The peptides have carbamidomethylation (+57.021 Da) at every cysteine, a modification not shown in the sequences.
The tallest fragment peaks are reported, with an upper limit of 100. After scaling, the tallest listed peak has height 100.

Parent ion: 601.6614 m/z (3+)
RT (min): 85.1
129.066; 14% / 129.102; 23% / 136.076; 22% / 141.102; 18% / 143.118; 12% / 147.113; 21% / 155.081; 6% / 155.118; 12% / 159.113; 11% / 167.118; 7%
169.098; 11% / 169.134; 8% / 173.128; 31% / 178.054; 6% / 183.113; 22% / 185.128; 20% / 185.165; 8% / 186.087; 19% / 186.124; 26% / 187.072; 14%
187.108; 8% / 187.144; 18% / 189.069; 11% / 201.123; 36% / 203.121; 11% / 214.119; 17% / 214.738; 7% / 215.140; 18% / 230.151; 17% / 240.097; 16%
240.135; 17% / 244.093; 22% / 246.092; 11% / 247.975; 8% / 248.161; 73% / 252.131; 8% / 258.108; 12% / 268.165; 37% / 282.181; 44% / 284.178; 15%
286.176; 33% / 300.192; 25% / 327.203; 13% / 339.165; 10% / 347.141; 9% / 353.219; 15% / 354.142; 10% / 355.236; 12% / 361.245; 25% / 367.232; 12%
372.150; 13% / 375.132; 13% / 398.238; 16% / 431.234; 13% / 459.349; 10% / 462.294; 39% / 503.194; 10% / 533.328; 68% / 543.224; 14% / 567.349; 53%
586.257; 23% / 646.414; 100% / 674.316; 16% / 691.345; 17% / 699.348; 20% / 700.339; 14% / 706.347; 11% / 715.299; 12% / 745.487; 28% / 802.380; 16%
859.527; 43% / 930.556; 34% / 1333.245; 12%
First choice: ISVMGGEQAANVLATITK (very high)
Share of listed intensity explained: 70% | Cleavages seen: 14 of 17 | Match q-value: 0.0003 | Source protein: Methylcrotonoyl-CoA carboxylase beta chain, mitochondrial (MCCC2, Q9HCC0) | Position in protein: 470-487 | Observed mass: 1801.962 Da | Order not shown by the fragments: I1-S2, G5-E7
Fragment matches: 646.414 -> y6; 248.161 -> y2; 533.328 -> y5; 282.181 -> b3-H2O; 859.527 -> y8; 462.294 -> y4; 268.165 -> LAT-H2O internal; 201.123 -> b2; 930.556 -> y9; 286.176 -> LAT internal; 173.128 -> a2; 745.487 -> y7; 186.124 -> NV-CO internal; 361.245 -> y3; 300.192 -> b3; 129.102 -> y1-H2O; 244.093 -> GGE internal; 183.113 -> b2-H2O; 147.113 -> y1; 185.128 -> LA internal; 186.087 -> AN internal; 215.140 -> TI internal; 187.144 -> TI-CO internal; 230.151 -> y2-H2O; 214.119 -> NV internal; 240.097 -> EQ-H2O internal; 674.316 -> b7; 398.238 -> ANVL internal; 802.380 -> b8; 187.072 -> GE internal; 375.132 -> MGGE internal; 431.234 -> b4; 372.150 -> GGEQ internal; 327.203 -> NVL internal; 258.108 -> EQ internal; 246.092 -> MGG internal; 159.113 -> SV-CO internal; 189.069 -> MG internal; 169.098 -> SV-H2O internal; 187.108 -> SV internal

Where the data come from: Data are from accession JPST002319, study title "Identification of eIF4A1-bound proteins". The biological source of the sample is Homo sapiens. Sample conditions: strain: HEK293; material: cells; extract: streptavidin pulldown; silac mix: light naive cells vs heavy SBP-tagged eIF4A1-expressing cells. The protease here was trypsin. Which instrument? Q Exactive.